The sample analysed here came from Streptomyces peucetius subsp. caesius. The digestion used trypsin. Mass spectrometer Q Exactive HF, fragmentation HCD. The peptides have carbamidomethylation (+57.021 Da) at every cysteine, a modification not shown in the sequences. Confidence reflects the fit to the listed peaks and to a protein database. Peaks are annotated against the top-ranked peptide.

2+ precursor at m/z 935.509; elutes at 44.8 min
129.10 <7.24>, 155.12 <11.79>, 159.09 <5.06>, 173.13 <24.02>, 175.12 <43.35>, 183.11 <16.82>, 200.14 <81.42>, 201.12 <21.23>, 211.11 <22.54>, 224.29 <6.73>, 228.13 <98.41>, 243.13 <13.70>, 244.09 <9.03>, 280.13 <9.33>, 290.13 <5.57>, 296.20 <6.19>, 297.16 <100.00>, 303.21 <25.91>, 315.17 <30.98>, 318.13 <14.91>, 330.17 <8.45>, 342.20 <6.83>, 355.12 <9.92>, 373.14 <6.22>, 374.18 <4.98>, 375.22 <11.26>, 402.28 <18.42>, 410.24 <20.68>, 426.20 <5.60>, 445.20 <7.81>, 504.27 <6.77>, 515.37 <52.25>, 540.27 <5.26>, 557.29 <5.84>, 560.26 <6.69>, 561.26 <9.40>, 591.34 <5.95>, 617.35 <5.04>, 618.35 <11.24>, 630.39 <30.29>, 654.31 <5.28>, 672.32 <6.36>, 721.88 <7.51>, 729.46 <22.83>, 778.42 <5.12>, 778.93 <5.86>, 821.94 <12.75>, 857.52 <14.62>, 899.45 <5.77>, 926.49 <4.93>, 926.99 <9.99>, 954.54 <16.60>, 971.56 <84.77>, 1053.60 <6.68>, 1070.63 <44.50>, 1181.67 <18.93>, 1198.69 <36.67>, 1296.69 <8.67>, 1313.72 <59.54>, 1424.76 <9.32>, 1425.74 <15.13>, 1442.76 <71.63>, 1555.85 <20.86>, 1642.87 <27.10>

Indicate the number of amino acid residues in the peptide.
16 residues in total.

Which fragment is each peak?
175.12 y1 +R, 303.21 y2 +K, 402.28 y3 +V, 515.37 y4 +L, 630.39 y5 +D, 729.46 y6 +V, 857.52 y7 +Q, 971.56 y8 +N, 1070.63 y9 +V, 1198.69 y10 +Q, 1313.72 y11 +D, 1442.76 y12 +E, 721.88 y12^2, 1555.85 y13 +I, 778.42 y13^2, 1642.87 y14 +S, 821.94 y14^2, 228.13 b2 +NL, 315.17 b3 +S, 557.29 b5 +IE, 672.32 b6 +D, 899.45 b8 +QV, 954.54 y8-17, 1053.60 y9-17, 1181.67 y10-17, 591.34 y10-17^2, 1296.69 y11-17, 1424.76 y12-18, 1425.74 y12-17, 211.11 b2-17, 297.16 b3-18, 410.24 b4-18, 540.27 b5-17, 654.31 b6-18, 200.14 a2, 926.49 precursor-18^2, 926.99 precursor-17^2, 173.13 int LS-28, 183.11 int LS-18, 201.12 int LS, 243.13 int IE, 244.09 int DQ, 330.17 int SIE, 355.12 int EDQ-18, 373.14 int EDQ, 445.20 int SIED

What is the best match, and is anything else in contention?
  NLSIEDQVNQVDLVKR (0.99)

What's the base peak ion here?
The peak at m/z 297.16 comes from b3-18, that is, the first 3 residues (NLS), charge 1+ after loss of water.

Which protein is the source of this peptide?
Inosine-5'-monophosphate dehydrogenase (guaB, A0ABY6IA49), residues 80 to 95.